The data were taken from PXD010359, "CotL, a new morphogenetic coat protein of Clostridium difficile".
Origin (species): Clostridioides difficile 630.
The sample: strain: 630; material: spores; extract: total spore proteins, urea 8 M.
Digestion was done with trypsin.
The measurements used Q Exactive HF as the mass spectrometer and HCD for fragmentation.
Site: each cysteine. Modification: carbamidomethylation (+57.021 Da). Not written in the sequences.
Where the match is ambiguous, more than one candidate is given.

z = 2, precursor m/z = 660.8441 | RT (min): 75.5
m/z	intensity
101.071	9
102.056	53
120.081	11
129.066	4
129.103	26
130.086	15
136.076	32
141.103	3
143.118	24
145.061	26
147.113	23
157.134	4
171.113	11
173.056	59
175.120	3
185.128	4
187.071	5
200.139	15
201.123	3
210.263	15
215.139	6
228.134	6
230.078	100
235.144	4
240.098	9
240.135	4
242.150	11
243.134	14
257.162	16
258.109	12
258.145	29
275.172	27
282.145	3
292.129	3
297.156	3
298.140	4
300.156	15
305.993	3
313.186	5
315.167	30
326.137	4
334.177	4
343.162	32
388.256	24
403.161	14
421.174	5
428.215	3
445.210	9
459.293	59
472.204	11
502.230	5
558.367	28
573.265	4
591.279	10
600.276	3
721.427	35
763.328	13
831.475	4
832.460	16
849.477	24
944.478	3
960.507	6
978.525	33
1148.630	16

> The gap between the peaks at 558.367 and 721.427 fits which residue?
With a residue mass of 163.063, tyrosine (Y) matches the gap of 163.060.

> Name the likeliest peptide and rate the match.
(carb)-EGLEQYVALQK
Match confidence: 90%

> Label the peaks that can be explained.
* 101.071 = imm. Q
* 102.056 = imm. E
* 129.103 = y1-H2O+
* 130.086 = y1-NH3+
* 136.076 = imm. Y
* 143.118 = int GL-CO
* 145.061 = a1+
* 147.113 = y1+
* 157.134 = int AL-CO
* 171.113 = int GL
* 173.056 = b1+
* 185.128 = int AL
* 215.139 = int LE-CO
* 230.078 = b2+
* 240.098 = int EQ-H2O
* 242.150 = int LQ
* 243.134 = int LE
* 257.162 = y2-H2O+
* 258.109 = int EQ
* 258.145 = y2-NH3+
* 275.172 = y2+
* 282.145 = int GLE-H2O
* 292.129 = int QY
* 300.156 = int GLE
* 313.186 = int ALQ
* 315.167 = a3+
* 334.177 = int YVA
* 343.162 = b3+
* 388.256 = y3+
* 403.161 = int EQY-H2O
* 421.174 = int EQY
* 428.215 = int GLEQ
* 459.293 = y4+
* 472.204 = b4+
* 558.367 = y5+
* 721.427 = y6+
* 763.328 = b6+
* 832.460 = y7-NH3+
* 849.477 = y7+
* 960.507 = y8-H2O+
* 978.525 = y8+
* 1148.630 = y10+